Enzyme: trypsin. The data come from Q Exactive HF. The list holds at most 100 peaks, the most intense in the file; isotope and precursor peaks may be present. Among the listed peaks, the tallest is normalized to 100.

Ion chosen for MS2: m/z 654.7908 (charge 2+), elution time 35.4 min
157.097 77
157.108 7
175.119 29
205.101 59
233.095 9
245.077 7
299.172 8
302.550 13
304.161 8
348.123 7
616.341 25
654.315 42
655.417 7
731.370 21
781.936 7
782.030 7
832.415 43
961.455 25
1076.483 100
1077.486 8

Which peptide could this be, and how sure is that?
TMDETDQAIER
Match confidence: confident, 99%
Alternatives: nothing close

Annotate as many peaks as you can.
y1: 175.12
y2: 304.16
y5: 616.34
y6: 731.37
y7: 832.42
y8: 961.46
y9: 1076.48
b2: 233.10
b3: 348.12
y1-H2O: 157.11
a2: 205.10
int(DE): 245.08
y9 iso1: 1077.49